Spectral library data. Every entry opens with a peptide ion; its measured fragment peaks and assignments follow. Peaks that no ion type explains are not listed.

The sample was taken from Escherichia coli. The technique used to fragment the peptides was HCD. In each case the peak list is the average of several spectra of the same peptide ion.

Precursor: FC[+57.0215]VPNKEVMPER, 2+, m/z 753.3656
(120.081, 12)(imm F)  (175.119, 9)(y1)  (212.103, 6)(PN internal)  (280.111, 7)(a2)  (308.106, 63)(b2)
(340.198, 7)(PNK internal)  (384.187, 3)(y3-NH3)  (401.214, 11)(y3)  (407.174, 9)(b3)  (444.734, 2)(y7(2+))
(469.240, 3)(PNKE internal)  (501.755, 3)(y8(2+))  (532.255, 8)(y4)  (541.769, 5)(y9-NH3(2+))  (550.282, 36)(y9(2+))
(599.816, 14)(y10(2+))  (631.323, 11)(y5)  (679.829, 6)(y11(2+))  (744.361, 2)(precursor-H2O(2+))  (744.853, 4)(precursor-NH3(2+))
(760.365, 14)(y6)  (888.460, 8)(y7)  (974.476, 2)(b8)  (1002.503, 7)(y8)  (1082.530, 5)(y9-NH3)
(1099.556, 100)(y9)  (1105.517, 2)(b9)  (1198.624, 12)(y10)
Conf.: high, 99%

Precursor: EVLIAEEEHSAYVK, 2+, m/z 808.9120
(129.103, 24)(y1-H2O)  (130.087, 15)(y1-NH3)  (147.113, 24)(y1)  (201.124, 53)(a2)  (211.108, 12)(b2-H2O)
(229.119, 100)(b2)  (314.172, 35)(IAE internal)  (324.192, 18)(b3-H2O)  (342.204, 60)(b3)  (437.277, 7)(b4-H2O)
(567.307, 14)(y5)  (581.771, 12)(y10(2+))  (833.411, 12)(y7)  (834.428, 6)(y7 iso1)  (1091.502, 23)(y9)
(1162.539, 63)(y10)  (1275.620, 23)(y11)
Conf.: high, 99%

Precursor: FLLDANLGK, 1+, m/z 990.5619
(84.081, 9)(imm K-NH3)  (86.097, 47)(imm L/I)  (87.056, 8)(imm N)  (120.081, 33)(imm F)  (129.102, 19)(y1-H2O)
(147.112, 9)(y1)  (186.087, 16)(AN internal)  (204.134, 45)(y2)  (229.118, 21)(LD internal)  (233.165, 51)(a2)
(261.159, 100)(b2)  (299.173, 14)(ANL internal)  (301.115, 31)(DAN internal)  (317.218, 43)(y3)  (342.203, 8)(LLD internal)
(374.245, 16)(b3)  (431.260, 70)(y4)  (485.270, 7)(y5-NH3)  (489.272, 32)(b4)  (502.298, 65)(y5)
(532.312, 9)(a5)  (560.308, 17)(b5)  (600.297, 19)(y6-NH3)  (617.325, 40)(y6)  (657.325, 29)(b6-NH3)
(674.350, 31)(b6)  (713.376, 7)(y7-NH3)  (730.405, 25)(y7)  (770.408, 7)(b7-NH3)  (787.429, 33)(b7)
Conf.: high, 99%

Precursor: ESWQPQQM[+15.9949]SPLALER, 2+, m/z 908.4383
(101.071, 12)(imm Q)  (159.092, 99)(imm W)  (175.119, 37)(y1)  (304.161, 16)(y2)  (315.144, 28)(WQ internal)
(385.150, 38)(b3-H2O)  (402.177, 15)(SWQ internal)  (403.163, 6)(b3)  (417.246, 18)(y3)  (488.283, 18)(y4)
(513.211, 8)(b4-H2O)  (611.335, 8)(y11-CH4SO(2+))  (643.332, 52)(y11(2+))  (698.422, 22)(y6)  (785.455, 34)(y7)
(868.486, 13)(y8-CH4SO)  (932.490, 14)(y8)  (1060.539, 20)(y9)  (1221.659, 100)(y11-CH4SO)  (1268.644, 7)(y11-NH3)
(1285.659, 96)(y11)
Conf.: high, 99%

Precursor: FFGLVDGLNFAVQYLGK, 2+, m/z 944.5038
(136.076, 9)(imm Y)  (147.113, 9)(y1)  (186.124, 5)(y2-H2O)  (204.134, 28)(y2)  (205.097, 7)(FG internal)
(262.119, 9)(NF internal)  (267.149, 58)(a2)  (270.181, 8)(GLV internal)  (292.129, 6)(QY internal)  (295.144, 46)(b2)
(299.172, 6)(AVQ internal)  (317.218, 18)(y3)  (333.156, 9)(NFA internal)  (352.165, 100)(b3)  (391.199, 5)(VQY internal)
(417.250, 7)(FGLV internal)  (437.255, 25)(a4)  (465.250, 12)(b4)  (480.282, 21)(y4)  (591.315, 12)(y5-NH3)
(608.340, 21)(y5)  (707.410, 13)(y6)  (778.447, 13)(y7)  (925.516, 10)(y8)  (1039.559, 16)(y9)
(1209.664, 18)(y11)  (1324.692, 31)(y12)
Conf.: high, 99%

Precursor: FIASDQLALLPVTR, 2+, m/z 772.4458
(120.081, 77)(imm F)  (159.077, 6)(AS internal)  (169.133, 15)(PV-CO internal)  (175.119, 27)(y1)  (197.129, 7)(PV internal)
(201.124, 11)(VT internal)  (233.165, 100)(a2)  (244.093, 18)(DQ internal)  (259.140, 5)(y2-NH3)  (261.160, 49)(b2)
(276.165, 5)(y2)  (331.125, 7)(SDQ internal)  (332.198, 13)(b3)  (357.177, 6)(DQL internal)  (402.163, 8)(ASDQ internal)
(444.210, 5)(SDQL internal)  (455.264, 15)(y4-NH3)  (472.288, 93)(y4)  (534.260, 5)(b5)  (585.372, 43)(y5)
(644.305, 7)(b6-H2O)  (662.317, 6)(b6)  (698.457, 45)(y6)  (769.494, 90)(y7)  (775.396, 5)(b7)
(882.577, 45)(y8)  (993.615, 10)(y9-NH3)  (1010.641, 28)(y9)  (1125.667, 18)(y10)  (1212.695, 37)(y11)
(1283.734, 60)(y12)
Conf.: high, 99%